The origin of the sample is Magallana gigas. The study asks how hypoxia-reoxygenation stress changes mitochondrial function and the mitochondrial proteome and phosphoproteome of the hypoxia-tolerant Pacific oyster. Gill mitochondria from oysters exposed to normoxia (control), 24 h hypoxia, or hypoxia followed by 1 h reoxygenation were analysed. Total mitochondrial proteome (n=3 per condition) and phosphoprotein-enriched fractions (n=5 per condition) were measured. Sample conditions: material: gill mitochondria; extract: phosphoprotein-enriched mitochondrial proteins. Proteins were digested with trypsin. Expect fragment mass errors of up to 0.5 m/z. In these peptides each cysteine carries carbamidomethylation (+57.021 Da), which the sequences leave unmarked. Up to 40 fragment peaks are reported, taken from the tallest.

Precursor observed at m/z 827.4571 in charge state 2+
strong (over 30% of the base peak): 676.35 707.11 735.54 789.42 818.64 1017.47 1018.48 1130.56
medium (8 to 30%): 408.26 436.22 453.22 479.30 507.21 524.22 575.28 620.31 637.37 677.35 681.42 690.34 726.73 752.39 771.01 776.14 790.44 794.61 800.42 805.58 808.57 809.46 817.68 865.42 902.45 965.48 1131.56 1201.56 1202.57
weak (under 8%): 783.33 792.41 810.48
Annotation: y5 at 575.28, y6 +T at 676.35, y7 +L at 789.42, y8 +I at 902.45, y9 +D at 1017.47, y10 +I at 1130.56, y11 +A at 1201.56, y13²⁺ +PN at 707.11, y14²⁺ +G at 735.54, y15²⁺ +A at 771.01, b5 at 453.22, b6 +A at 524.22, b7 +I at 637.37, b8 +D at 752.39, b9 +I at 865.42, b5-NH3 at 436.22, b6-NH3 at 507.21, b7-NH3 at 620.31, precursor-H2O²⁺ at 818.64, y6 M+1 at 677.35, y7 M+1 at 790.44, y9 M+1 at 1018.48, y10 M+1 at 1131.56, y11 M+1 at 1202.57
Putative IDs:
1. LAGPNAIDILTDDVVK [0.99]
Mods: none | Chemical formula: C73H124N18O25 | Calculated monoisotopic mass: 1652.8985 Da | Intensity explained: 78% | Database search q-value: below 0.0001